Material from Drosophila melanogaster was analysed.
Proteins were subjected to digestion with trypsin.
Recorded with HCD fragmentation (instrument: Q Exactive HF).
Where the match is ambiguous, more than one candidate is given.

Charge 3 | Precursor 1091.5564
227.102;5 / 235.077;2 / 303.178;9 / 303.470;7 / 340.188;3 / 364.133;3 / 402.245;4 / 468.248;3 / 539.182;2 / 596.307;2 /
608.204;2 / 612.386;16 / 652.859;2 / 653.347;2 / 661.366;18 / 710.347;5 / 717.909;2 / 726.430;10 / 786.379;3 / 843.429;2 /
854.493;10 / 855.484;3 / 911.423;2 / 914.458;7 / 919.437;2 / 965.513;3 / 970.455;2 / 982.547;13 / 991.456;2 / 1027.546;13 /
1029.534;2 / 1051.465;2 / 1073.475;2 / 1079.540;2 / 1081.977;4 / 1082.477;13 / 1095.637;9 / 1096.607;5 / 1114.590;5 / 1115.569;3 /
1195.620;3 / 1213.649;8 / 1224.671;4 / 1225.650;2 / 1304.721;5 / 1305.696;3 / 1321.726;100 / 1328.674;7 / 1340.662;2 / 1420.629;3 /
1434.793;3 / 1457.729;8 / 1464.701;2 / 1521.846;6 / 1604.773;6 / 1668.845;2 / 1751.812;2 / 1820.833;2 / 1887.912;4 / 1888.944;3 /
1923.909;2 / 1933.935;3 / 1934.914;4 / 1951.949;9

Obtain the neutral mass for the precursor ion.
3271.647 Da = 3 × (m/z − 1.00728).

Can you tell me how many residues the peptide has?
A total of 29 residues.

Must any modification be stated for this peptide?
Reportable modification: yes; oxidation on M16.

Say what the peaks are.
303.178 -> y2; 402.245 -> y3; 612.386 -> y5; 726.430 -> y6; 854.493 -> y7; 982.547 -> y8; 1095.637 -> y9; 1224.671 -> y10; 1321.726 -> y11; 661.366 -> y11++; 1434.793 -> y12; 717.909 -> y12++; 1521.846 -> y13; 1668.845 -> y14; 843.429 -> b8; 914.458 -> b9; 1027.546 -> b10; 1114.590 -> b11; 1213.649 -> b12; 1328.674 -> b13; 1457.729 -> b14; 1604.773 -> b15; 1751.812 -> b16; 1951.949 -> b18; 965.513 -> y8-NH3; 1304.721 -> y11-NH3; 652.859 -> y11-NH3++; 340.188 -> b3-NH3; 1195.620 -> b12-H2O; 1820.833 -> b17-H2O; 911.423 -> b17-NH3++; 1933.935 -> b18-H2O; 1934.914 -> b18-NH3; 227.102 -> int(PE); 235.077 -> int(M[+15.9949]S); 468.248 -> int(PELQ); 539.182 -> int(DEFM[+15.9949]); 596.307 -> int(PELQQ); 710.347 -> int(PELQQN)

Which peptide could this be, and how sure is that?
KLDLDNSGALSVDEFM[+15.9949]SLPELQQNPLVQR [0.99]